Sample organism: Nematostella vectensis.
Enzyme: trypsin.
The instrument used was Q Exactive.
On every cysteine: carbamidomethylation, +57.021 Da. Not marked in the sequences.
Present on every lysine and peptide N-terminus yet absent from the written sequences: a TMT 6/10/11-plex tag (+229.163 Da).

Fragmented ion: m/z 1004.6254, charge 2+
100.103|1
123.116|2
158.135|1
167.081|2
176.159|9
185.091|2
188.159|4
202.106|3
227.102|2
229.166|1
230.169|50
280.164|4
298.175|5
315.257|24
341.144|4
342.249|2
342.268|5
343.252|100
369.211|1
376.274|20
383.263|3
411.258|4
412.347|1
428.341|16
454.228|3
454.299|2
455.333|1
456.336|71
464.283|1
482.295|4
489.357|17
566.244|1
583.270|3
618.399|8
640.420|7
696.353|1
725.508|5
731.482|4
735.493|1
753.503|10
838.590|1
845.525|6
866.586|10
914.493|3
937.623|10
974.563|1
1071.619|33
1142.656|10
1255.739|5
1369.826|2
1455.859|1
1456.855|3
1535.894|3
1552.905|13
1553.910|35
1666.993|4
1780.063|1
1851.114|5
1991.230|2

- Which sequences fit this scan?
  {"LIPSLLAPENLELK": 0.99}

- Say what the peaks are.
  376.274 is y1; 489.357 is y2; 618.399 is y3; 731.482 is y4; 845.525 is y5; 974.563 is y6; 1071.619 is y7; 1142.656 is y8; 1255.739 is y9; 1455.859 is y11; 1552.905 is y12; 343.252 is b1; 456.336 is b2; 640.420 is b4; 753.503 is b5; 866.586 is b6; 937.623 is b7; 735.493 is b5-H2O; 315.257 is a1; 428.341 is a2; 725.508 is a5; 838.590 is a6; 167.081 is int(PS-H2O); 185.091 is int(PS); 227.102 is int(PE); 280.164 is int(IPS-H2O); 298.175 is int(IPS); 341.144 is int(PEN); 411.258 is int(IPSL); 454.228 is int(PENL); 482.295 is int(PSLLA); 583.270 is int(PENLE); 696.353 is int(PENLEL); 230.169 is intact tag

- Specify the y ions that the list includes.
  y1, y2, y3, y4, y5, y6, y7, y8, y9, y11 and y12.